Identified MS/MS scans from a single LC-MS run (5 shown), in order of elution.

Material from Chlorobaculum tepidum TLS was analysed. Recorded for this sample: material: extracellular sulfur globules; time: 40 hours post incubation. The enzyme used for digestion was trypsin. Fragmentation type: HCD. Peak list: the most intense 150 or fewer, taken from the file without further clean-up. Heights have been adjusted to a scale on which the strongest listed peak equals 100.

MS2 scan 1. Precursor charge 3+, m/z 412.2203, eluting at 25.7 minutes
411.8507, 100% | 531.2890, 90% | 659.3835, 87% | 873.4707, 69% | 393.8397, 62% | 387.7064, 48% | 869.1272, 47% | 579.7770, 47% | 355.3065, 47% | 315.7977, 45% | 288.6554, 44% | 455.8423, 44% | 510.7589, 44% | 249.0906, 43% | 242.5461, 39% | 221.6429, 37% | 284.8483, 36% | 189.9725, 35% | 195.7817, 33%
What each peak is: 531.2890 [y5] | 659.3835 [y6] | 387.7064 [y7^2+] | 873.4707 [y8] | 510.7589 [y9^2+]
Potential peptides:
  ITM(ox)VDKAAVDR (near certain)

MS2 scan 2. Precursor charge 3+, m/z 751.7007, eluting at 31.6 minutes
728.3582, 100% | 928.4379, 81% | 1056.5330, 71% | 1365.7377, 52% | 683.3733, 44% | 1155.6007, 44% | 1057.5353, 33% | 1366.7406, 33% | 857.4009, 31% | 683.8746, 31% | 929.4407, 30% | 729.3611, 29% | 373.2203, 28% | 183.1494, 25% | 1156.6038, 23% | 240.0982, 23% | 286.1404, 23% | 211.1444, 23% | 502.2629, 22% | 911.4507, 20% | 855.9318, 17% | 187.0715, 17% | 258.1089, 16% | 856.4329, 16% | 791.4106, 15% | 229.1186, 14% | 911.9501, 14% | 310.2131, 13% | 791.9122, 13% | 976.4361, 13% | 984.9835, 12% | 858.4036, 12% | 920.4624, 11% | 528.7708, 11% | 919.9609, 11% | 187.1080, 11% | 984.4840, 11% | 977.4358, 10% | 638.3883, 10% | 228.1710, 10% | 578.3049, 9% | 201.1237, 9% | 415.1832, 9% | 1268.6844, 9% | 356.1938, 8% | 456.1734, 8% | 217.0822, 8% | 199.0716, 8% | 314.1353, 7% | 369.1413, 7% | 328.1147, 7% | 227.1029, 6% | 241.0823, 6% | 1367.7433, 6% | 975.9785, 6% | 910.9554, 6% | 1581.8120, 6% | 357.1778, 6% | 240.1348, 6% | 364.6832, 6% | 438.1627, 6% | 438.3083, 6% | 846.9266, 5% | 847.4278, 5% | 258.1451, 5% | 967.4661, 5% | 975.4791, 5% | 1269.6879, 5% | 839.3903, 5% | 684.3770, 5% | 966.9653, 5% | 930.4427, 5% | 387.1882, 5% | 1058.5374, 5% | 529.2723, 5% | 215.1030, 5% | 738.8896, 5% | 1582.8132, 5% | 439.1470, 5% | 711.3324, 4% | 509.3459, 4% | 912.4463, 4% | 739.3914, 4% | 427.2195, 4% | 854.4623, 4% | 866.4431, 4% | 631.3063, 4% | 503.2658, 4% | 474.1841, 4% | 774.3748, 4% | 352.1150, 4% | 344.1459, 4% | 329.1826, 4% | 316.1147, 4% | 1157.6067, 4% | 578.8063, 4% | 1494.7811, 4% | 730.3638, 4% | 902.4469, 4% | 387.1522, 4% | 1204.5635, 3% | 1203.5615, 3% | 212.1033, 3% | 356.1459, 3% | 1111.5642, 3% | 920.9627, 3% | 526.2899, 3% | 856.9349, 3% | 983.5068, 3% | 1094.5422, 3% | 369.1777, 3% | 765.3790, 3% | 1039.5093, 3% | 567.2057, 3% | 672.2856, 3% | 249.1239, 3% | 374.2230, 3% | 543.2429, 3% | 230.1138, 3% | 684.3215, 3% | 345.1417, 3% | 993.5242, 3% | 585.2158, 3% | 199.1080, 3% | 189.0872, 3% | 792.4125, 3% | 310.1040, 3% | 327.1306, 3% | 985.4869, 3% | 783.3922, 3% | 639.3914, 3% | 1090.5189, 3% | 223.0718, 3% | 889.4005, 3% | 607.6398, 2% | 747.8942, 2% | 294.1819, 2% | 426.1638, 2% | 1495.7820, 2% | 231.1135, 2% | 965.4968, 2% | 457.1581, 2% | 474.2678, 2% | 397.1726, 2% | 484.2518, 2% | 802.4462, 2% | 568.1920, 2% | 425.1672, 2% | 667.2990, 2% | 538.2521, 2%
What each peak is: 373.2203 [y3] | 502.2629 [y4] | 631.3063 [y5] | 728.3582 [y6] | 364.6832 [y6^2+] | 857.4009 [y7] | 928.4379 [y8] | 1056.5330 [y9] | 528.7708 [y9^2+] | 1155.6007 [y10] | 578.3049 [y10^2+] | 1268.6844 [y11] | 1365.7377 [y12] | 683.3733 [y12^2+] | 1494.7811 [y13] | 747.8942 [y13^2+] | 1581.8120 [y14] | 791.4106 [y14^2+] | 855.9318 [y15^2+] | 919.9609 [y16^2+] | 984.4840 [y17^2+] | 187.0715 [b2] | 286.1404 [b3] | 415.1832 [b4] | 543.2429 [b5] | 672.2856 [b6] | 356.1938 [y3-NH3] | 484.2518 [y4-H2O] | 711.3324 [y6-NH3] | 839.3903 [y7-H2O] | 1039.5093 [y9-NH3] | 738.8896 [y13-H2O^2+] | 846.9266 [y15-H2O^2+] | 910.9554 [y16-H2O^2+] | 911.4507 [y16-NH3^2+] | 975.4791 [y17-H2O^2+] | 397.1726 [b4-H2O] | 258.1451 [a3] | 387.1882 [a4] | 183.1494 [internal PI-CO] | 187.1080 [internal DV-CO] | 189.0872 [internal ES-CO] | 199.0716 [internal ES-H2O] | 199.1080 [internal PT] | 201.1237 [internal VE-CO] | 211.1444 [internal PI] | 215.1030 [internal DV] | 217.0822 [internal ES] | 227.1029 [internal EP] | 228.1710 [internal VK] | 229.1186 [internal VE] | 230.1138 [internal EQ-CO] | 240.0982 [internal EQ-H2O] | 258.1089 [internal EQ] | 310.2131 [internal PIV] | 314.1353 [internal SEP] | 327.1306 [internal QES-H2O] | 329.1826 [internal KAE] | 344.1459 [internal DVE] | 345.1417 [internal QES] | 356.1459 [internal EPE] | 357.1778 [internal VEQ] | 369.1413 [internal EQE-H2O] | 387.1522 [internal EQE] | 427.2195 [internal SEPI] | 438.3083 [internal PIVK] | 474.1841 [internal EQES] | 509.3459 [internal PIVKA] | 638.3883 [internal PIVKAE] | 374.2230 [y3 iso1] | 503.2658 [y4 iso1] | 529.2723 [y9^2+ iso1] | 578.8063 [y10^2+ iso1] | 639.3914 [internal PIVKAE iso1] | 683.8746 [y12^2+ iso1] | 684.3770 [y12^2+ iso2] | 729.3611 [y6 iso1] | 730.3638 [y6 iso2] | 739.3914 [y13-H2O^2+ iso1] | 791.9122 [y14^2+ iso1] | 792.4125 [y14^2+ iso2] | 847.4278 [y15-H2O^2+ iso1] | 856.4329 [y15^2+ iso1] | 856.9349 [y15^2+ iso2] | 858.4036 [y7 iso1] | 911.9501 [y16-NH3^2+ iso1] | 912.4463 [y16-NH3^2+ iso2] | 920.4624 [y16^2+ iso1] | 920.9627 [y16^2+ iso2] | 929.4407 [y8 iso1] | 930.4427 [y8 iso2] | 975.9785 [y17-H2O^2+ iso1] | 984.9835 [y17^2+ iso1] | 985.4869 [y17^2+ iso2] | 1057.5353 [y9 iso1] | 1058.5374 [y9 iso2] | 1156.6038 [y10 iso1] | 1157.6067 [y10 iso2] | 1269.6879 [y11 iso1] | 1366.7406 [y12 iso1] | 1367.7433 [y12 iso2] | 1495.7820 [y13 iso1] | 1582.8132 [y14 iso1]
Potential peptides:
  ADVEQESEPIVKAEPEEPTR (near certain)
Looks chimeric with: GLQNISDANDVAER, charge 2, m/z 751.37; its peaks: 474.2678 [y4] | 774.3748 [y7] | 889.4005 [y8] | 976.4361 [y9] | 1203.5615 [y11]

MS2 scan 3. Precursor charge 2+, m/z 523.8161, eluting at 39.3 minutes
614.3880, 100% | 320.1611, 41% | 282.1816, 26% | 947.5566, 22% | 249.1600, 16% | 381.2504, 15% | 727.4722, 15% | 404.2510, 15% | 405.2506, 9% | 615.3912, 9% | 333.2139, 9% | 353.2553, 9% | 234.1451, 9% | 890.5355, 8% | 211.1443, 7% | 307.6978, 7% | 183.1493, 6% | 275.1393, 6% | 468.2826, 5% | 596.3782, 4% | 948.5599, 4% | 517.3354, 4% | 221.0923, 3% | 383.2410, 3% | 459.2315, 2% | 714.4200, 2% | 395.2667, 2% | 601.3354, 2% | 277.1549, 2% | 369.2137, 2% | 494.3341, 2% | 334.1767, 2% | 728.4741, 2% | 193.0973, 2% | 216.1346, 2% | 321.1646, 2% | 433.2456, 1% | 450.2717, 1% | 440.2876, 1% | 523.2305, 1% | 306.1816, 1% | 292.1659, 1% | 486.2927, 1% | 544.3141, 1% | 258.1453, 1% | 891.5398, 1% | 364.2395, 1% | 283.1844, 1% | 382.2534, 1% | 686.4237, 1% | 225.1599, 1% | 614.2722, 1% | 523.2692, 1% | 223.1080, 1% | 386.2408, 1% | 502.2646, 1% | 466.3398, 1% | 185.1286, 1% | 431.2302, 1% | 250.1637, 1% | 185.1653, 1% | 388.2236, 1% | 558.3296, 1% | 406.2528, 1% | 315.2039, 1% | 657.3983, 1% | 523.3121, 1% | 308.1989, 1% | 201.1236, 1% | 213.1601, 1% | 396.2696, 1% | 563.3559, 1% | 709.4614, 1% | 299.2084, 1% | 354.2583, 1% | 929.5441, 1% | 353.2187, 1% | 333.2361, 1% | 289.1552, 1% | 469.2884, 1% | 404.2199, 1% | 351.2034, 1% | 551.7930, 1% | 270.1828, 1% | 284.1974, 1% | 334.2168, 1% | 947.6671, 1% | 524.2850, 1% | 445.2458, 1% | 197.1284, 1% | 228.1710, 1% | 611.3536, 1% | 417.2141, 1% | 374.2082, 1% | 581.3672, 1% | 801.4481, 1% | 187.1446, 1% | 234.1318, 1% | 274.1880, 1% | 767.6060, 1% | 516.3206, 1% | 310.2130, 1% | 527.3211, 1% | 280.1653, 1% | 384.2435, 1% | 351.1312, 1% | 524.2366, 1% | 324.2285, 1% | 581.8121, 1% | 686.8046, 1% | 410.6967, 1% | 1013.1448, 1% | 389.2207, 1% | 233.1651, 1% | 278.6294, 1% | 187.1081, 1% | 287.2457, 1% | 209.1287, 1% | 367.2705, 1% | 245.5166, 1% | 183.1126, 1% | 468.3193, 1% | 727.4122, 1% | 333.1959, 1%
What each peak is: 234.1451 [y2] | 333.2139 [y3] | 404.2510 [y4] | 517.3354 [y5] | 614.3880 [y6] | 307.6978 [y6^2+] | 727.4722 [y7] | 364.2395 [y7^2+] | 890.5355 [y8] | 947.5566 [y9] | 320.1611 [b3] | 433.2456 [b4] | 714.4200 [b7] | 216.1346 [y2-H2O] | 315.2039 [y3-H2O] | 386.2408 [y4-H2O] | 596.3782 [y6-H2O] | 709.4614 [y7-H2O] | 929.5441 [y9-H2O] | 292.1659 [a3] | 405.2506 [a4] | 686.4237 [a7] | 183.1493 [internal IP-CO] | 185.1286 [internal IA] | 187.1081 [internal VS] | 193.0973 [internal GY-CO] | 211.1443 [internal IP] | 221.0923 [internal GY] | 249.1600 [internal YI-CO] | 258.1453 [internal AVS] | 277.1549 [internal YI] | 282.1816 [internal PIA] | 284.1974 [internal IAV] | 324.2285 [internal IPI] | 334.1767 [internal GYI] | 374.2082 [internal YIP] | 381.2504 [internal PIAV] | 395.2667 [internal IPIA] | 431.2302 [internal GYIP] | 468.2826 [internal PIAVS] | 250.1637 [internal YI-CO iso1] | 283.1844 [internal PIA iso1] | 308.1989 [y6^2+ iso1] | 321.1646 [b3 iso1] | 334.2168 [y3 iso1] | 382.2534 [internal PIAV iso1] | 396.2696 [internal IPIA iso1] | 406.2528 [a4 iso1] | 469.2884 [internal PIAVS iso1] | 615.3912 [y6 iso1] | 728.4741 [y7 iso1] | 891.5398 [y8 iso1] | 948.5599 [y9 iso1]
Potential peptides:
  VGYIPIAVSK (near certain)

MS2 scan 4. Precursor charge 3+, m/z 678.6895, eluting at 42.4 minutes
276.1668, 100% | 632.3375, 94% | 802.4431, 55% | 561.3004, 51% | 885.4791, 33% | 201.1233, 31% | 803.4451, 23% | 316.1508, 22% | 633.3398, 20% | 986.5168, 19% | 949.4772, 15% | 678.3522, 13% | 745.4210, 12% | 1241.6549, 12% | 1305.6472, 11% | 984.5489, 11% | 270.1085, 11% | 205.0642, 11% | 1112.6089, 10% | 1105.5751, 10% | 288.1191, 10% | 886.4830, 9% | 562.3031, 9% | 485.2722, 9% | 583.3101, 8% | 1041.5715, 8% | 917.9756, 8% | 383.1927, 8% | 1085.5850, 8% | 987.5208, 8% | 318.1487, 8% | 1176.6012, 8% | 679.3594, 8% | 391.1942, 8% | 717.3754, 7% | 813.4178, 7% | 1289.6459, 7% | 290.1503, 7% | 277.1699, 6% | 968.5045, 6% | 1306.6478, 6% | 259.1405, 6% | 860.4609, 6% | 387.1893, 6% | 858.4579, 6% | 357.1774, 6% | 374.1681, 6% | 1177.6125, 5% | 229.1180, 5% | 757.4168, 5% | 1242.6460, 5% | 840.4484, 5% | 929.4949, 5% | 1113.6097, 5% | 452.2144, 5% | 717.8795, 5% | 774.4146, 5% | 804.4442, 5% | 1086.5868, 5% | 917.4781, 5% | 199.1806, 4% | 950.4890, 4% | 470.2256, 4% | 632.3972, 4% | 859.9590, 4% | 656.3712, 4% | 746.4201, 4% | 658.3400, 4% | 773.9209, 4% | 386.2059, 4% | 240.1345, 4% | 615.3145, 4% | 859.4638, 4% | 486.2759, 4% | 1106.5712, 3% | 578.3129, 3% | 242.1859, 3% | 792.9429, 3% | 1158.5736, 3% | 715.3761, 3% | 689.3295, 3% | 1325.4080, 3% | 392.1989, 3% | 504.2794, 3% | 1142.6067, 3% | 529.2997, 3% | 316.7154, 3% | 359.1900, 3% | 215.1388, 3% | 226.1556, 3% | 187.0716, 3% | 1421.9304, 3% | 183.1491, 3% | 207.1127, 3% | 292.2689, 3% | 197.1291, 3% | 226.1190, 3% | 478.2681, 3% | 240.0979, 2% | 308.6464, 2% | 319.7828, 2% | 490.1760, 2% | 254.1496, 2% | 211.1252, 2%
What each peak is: 276.1668 [y2] | 391.1942 [y3] | 504.2794 [y4] | 561.3004 [y5] | 632.3375 [y6] | 745.4210 [y7] | 802.4431 [y8] | 949.4772 [y9] | 1105.5751 [y11] | 1176.6012 [y12] | 1305.6472 [y13] | 717.3754 [y14^2+] | 773.9209 [y15^2+] | 859.9590 [y17^2+] | 917.4781 [y18^2+] | 201.1233 [b2] | 316.1508 [b3] | 387.1893 [b4] | 858.4579 [b8] | 929.4949 [b9] | 986.5168 [b10] | 1085.5850 [b11] | 1289.6459 [b13] | 259.1405 [y2-NH3] | 374.1681 [y3-NH3] | 615.3145 [y6-NH3] | 885.4791 [y9-CH4SO] | 984.5489 [y10-CH4SO] | 1041.5715 [y11-CH4SO] | 1112.6089 [y12-CH4SO] | 1241.6549 [y13-CH4SO] | 470.2256 [b5-H2O] | 583.3101 [b6-H2O] | 840.4484 [b8-H2O] | 968.5045 [b10-H2O] | 359.1900 [a4] | 187.0716 [internal DA] | 197.1291 [internal TL-H2O] | 205.0642 [internal M(ox)G] | 215.1388 [internal TL] | 229.1180 [internal LD] | 242.1859 [internal LK] | 270.1085 [internal DAT-H2O] | 288.1191 [internal DAT] | 318.1487 [internal M(ox)GL] | 357.1774 [internal EAGV] | 386.2059 [internal KEAG] | 277.1699 [y2 iso1] | 392.1989 [y3 iso1] | 562.3031 [y5 iso1] | 633.3398 [y6 iso1] | 717.8795 [y14^2+ iso1] | 746.4201 [y7 iso1] | 803.4451 [y8 iso1] | 804.4442 [y8 iso2] | 859.4638 [b8 iso1] | 860.4609 [y17^2+ iso1] | 886.4830 [y9-CH4SO iso1] | 917.9756 [y18^2+ iso1] | 950.4890 [y9 iso1] | 987.5208 [b10 iso1] | 1086.5868 [b11 iso1] | 1106.5712 [y11 iso1] | 1113.6097 [y12-CH4SO iso1] | 1177.6125 [y12 iso1] | 1306.6478 [y13 iso1]
Potential peptides:
  SLDATLKEAGVM(ox)GLAGIDTR (near certain)

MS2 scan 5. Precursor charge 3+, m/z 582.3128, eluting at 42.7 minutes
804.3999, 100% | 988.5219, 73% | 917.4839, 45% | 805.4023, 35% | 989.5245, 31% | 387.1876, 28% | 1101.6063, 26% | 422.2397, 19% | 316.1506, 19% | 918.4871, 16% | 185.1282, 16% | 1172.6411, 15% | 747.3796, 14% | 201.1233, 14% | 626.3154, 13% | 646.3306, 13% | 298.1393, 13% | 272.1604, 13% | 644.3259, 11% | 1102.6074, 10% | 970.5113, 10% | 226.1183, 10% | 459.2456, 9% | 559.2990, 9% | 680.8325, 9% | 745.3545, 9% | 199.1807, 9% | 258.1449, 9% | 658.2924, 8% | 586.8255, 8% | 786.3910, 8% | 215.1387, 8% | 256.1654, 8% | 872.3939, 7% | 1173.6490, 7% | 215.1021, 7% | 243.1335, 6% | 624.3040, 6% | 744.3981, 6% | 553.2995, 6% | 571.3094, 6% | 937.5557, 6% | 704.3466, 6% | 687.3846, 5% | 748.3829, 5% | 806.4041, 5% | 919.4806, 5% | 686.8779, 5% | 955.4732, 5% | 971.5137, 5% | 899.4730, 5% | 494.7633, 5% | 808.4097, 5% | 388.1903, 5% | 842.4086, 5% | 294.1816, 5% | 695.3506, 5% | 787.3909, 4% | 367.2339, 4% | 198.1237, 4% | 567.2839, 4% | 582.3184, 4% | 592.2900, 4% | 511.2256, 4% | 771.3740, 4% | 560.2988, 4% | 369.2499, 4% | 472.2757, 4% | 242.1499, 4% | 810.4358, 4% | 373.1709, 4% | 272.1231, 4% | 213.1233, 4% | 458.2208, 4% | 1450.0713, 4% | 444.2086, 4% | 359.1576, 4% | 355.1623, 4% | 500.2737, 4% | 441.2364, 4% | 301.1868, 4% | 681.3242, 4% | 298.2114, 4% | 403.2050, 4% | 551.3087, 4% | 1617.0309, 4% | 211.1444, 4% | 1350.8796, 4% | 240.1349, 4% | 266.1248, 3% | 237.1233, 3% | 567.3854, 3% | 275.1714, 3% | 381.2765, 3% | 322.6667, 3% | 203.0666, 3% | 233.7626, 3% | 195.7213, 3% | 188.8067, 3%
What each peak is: 294.1816 [y2] | 422.2397 [y4] | 559.2990 [y5] | 646.3306 [y6] | 747.3796 [y7] | 804.3999 [y8] | 917.4839 [y9] | 459.2456 [y9^2+] | 988.5219 [y10] | 494.7633 [y10^2+] | 1101.6063 [y11] | 551.3087 [y11^2+] | 1172.6411 [y12] | 586.8255 [y12^2+] | 686.8779 [y14^2+] | 744.3981 [y15^2+] | 258.1449 [b3] | 373.1709 [b4] | 644.3259 [b7] | 786.3910 [y8-H2O] | 899.4730 [y9-H2O] | 970.5113 [y10-H2O] | 240.1349 [b3-H2O] | 355.1623 [b4-H2O] | 626.3154 [b7-H2O] | 810.4358 [b9-H2O] | 185.1282 [internal LA] | 201.1233 [internal SL] | 203.0666 [internal DS] | 215.1021 [internal VD] | 242.1499 [internal AIG] | 256.1654 [internal AIA] | 266.1248 [internal HGA] | 272.1231 [internal GVD] | 272.1604 [internal SLA] | 298.1393 [internal DSL-H2O] | 298.2114 [internal LAI] | 316.1506 [internal DSL] | 359.1576 [internal GVDS] | 369.2499 [internal LAIA] | 387.1876 [internal DSLA] | 388.1903 [internal DSLA iso1] | 560.2988 [y5 iso1] | 687.3846 [y14^2+ iso1] | 748.3829 [y7 iso1] | 787.3909 [y8-H2O iso1] | 805.4023 [y8 iso1] | 806.4041 [y8 iso2] | 918.4871 [y9 iso1] | 971.5137 [y10-H2O iso1] | 989.5245 [y10 iso1] | 1102.6074 [y11 iso1] | 1173.6490 [y12 iso1]
Potential peptides:
  TGVDSLAIAIGTSHGAFK (near certain)